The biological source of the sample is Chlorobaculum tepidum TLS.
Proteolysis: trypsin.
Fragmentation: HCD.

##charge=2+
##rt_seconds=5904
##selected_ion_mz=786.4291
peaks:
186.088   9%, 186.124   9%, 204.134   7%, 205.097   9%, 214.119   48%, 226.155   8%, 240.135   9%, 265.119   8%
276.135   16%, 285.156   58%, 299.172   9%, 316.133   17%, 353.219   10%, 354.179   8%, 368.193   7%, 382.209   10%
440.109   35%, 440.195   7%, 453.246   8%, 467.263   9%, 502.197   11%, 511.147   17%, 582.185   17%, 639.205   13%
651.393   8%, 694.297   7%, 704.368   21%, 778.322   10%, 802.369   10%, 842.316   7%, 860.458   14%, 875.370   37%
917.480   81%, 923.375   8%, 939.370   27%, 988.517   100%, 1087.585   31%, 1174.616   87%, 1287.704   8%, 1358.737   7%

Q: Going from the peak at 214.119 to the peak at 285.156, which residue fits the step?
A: The step is 71.037; alanine (A) has residue mass 71.037 and matches it.

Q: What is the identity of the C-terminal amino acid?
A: It is arginine (R).

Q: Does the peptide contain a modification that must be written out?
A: Negative.

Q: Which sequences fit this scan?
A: {"VNAISVAGGVSANSGLR": 0.99}

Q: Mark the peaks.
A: int(NA) (186.088); a2 (186.124); b2 (214.119); b3 (285.156); int(NAI) (299.172); b5-H2O (467.263); y7 (704.368); y9 (860.458); y10 (917.480); y11 (988.517); y12 (1087.585); y13 (1174.616); y14 (1287.704); y15 (1358.737)

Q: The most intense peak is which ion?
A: At m/z 988.517 the ion is y11, which denotes the last 11 residues (AGGVSANSGLR), charge 1+.

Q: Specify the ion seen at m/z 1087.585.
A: The identity of the m/z 1087.585 peak is y12: the last 12 residues (VAGGVSANSGLR), charge 1+.

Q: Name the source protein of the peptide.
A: tRNA N6-adenosine threonylcarbamoyltransferase (tsaD, Q8KGA4), residues 272 to 288.